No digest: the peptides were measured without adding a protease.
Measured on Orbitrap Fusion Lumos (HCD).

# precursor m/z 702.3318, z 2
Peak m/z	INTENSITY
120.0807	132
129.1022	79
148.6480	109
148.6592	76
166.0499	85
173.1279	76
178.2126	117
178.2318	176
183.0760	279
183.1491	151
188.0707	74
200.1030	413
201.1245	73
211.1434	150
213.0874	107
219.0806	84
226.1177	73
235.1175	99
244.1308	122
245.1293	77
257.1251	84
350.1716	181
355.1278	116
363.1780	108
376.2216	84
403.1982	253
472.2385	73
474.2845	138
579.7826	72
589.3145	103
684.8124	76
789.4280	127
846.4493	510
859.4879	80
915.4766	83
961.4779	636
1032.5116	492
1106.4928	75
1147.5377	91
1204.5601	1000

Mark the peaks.
173.1279 -> SL-CO internal; 183.0760 -> b2-NH3; 200.1030 -> b2; 201.1245 -> SL internal; 257.1251 -> b3; 355.1278 -> b4-NH3; 472.2385 -> y8-H2O^2; 474.2845 -> y3; 589.3145 -> y4; 789.4280 -> y6; 846.4493 -> y7; 961.4779 -> y8; 1032.5116 -> y9; 1147.5377 -> y10; 1204.5601 -> y11

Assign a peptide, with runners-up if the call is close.
AQGDADGSLDRLW, confident

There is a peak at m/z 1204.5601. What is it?
m/z 1204.5601 is y11: the last 11 residues (GDADGSLDRLW), charge 1+.